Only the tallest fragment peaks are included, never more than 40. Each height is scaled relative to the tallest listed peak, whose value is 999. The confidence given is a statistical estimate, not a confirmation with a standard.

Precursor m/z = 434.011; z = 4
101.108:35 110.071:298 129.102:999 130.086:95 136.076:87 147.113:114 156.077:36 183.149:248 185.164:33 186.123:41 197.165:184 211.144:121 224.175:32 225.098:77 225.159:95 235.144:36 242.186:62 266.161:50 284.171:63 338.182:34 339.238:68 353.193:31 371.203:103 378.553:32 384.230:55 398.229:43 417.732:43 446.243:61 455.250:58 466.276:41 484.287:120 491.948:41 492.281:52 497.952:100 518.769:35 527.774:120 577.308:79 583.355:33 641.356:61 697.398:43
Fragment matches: 101.108 a1+ | 110.071 H immonium | 129.102 y1-H2O+ | 130.086 y1-NH3+ | 136.076 Y immonium | 147.113 y1+ | 183.149 int. LP-CO | 211.144 int. LP | 224.175 b2-H2O+ | 225.098 int. SH | 225.159 b2-NH3+ | 242.186 b2+ | 266.161 y2-H2O+ | 284.171 y2+ | 338.182 int. ISH | 339.238 b3+ | 353.193 y3-H2O+ | 371.203 y3+ | 384.230 b10+++ | 417.732 y7++ | 446.243 y8++ | 466.276 y4-H2O+ | 484.287 y4+ | 497.952 y13+++ | 518.769 y9-H2O++ | 527.774 y9++ | 577.308 y10++ | 583.355 y5+ | 641.356 y11++ | 697.398 y6+
Peptide candidates: {"KLPIKVYGHNVISHK": 0.99}
Modified residues: none | Formula: C81H133N23O19 | Calculated mass: 1732.0148 Da | Bonds covered: 13 of 14 | Precursor neutral mass: 1732.015 Da | Residues the ladder does not order: K1-L2

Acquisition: The sample comes from Homo sapiens. The digesting enzyme was trypsin. Acquired with HCD fragmentation.